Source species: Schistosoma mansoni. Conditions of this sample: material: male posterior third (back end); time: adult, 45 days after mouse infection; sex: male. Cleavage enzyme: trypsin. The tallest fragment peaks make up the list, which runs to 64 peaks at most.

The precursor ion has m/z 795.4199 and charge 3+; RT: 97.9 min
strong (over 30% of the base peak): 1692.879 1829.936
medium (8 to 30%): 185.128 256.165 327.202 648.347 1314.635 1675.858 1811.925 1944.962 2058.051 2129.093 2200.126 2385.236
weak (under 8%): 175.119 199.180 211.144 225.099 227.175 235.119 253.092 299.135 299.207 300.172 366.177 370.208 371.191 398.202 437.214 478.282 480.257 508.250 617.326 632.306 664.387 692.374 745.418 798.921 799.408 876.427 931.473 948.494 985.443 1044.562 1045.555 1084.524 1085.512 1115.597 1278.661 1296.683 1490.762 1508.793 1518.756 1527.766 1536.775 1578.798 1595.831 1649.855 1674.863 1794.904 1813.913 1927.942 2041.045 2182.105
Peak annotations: 175.119 y1; 185.128 b2; 225.099 internal DH-CO; 235.119 internal HP; 253.092 internal DH; 256.165 b3; 299.135 internal PSN; 299.207 a4; 327.202 b4; 366.177 internal IDH; 371.191 internal AAID; 398.202 internal PSNV; 437.214 internal AIDH; 632.306 internal PSNVYA; 648.347 y5; 692.374 b7; 931.473 y8-NH3; 948.494 y8; 1044.562 y9-NH3; 1115.597 y10-NH3; 1278.661 y11-NH3; 1508.793 y13; 1578.798 y14-NH3; 1595.831 y14; 1674.863 y15-H2O; 1675.858 y15-NH3; 1692.879 y15; 1811.925 y16-H2O; 1829.936 y16; 1927.942 y17-NH3; 1944.962 y17; 2058.051 y18; 2129.093 y19; 2182.105 y20-H2O; 2200.126 y20
Candidates: {"AIAAIDHPSNVYAIGSRPFTQR": "99%"}
Calculated monoisotopic mass: 2383.2397 Da
Precursor mass error: -0.8 ppm
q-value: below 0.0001
Taxon: Schistosoma mansoni
Measured neutral mass: 2383.238 Da
Residues the ladder does not order: A1-I2, N10-I14, G15-R17, P18-Q21